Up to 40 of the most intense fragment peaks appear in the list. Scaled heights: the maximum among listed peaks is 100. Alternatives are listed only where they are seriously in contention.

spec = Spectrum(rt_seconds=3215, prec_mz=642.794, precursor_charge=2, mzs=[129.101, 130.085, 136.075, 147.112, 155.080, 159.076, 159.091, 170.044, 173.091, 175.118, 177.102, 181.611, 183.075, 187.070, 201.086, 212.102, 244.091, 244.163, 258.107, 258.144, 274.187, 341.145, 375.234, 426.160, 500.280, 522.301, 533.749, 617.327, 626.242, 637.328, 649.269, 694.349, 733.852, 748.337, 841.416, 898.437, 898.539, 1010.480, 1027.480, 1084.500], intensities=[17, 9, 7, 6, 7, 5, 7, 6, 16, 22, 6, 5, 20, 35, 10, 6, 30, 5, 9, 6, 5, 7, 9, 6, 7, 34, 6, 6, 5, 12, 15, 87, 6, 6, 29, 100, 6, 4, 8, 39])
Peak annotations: y1 +R (175.12), y2 +V (274.19), y3 +T (375.23), y4 +F (522.30), y5 +D (637.33), y6 +G (694.35), y7 +F (841.42), y8 +G (898.44), y9 +E (1027.48), y10 +G (1084.50), b2 +EA (201.09), b3 +G (258.11), y10-H2O^2+ (533.75), b2-H2O (183.08), b5-H2O (426.16), a2 (173.09), internal GE-CO (159.08), internal GE (187.07), internal GEG (244.09)
Ranked matches:
1. EAGEGFGDFTVR | firm
PTMs: none | Formula: C56H81N15O20 | Calculated mass: 1283.5782 Da | Bond coverage: 10 of 11 | Residues the ladder does not order: E1-A2

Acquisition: Peptides were generated by digestion with trypsin. Acquisition details: instrument Orbitrap Fusion Lumos, fragmentation HCD.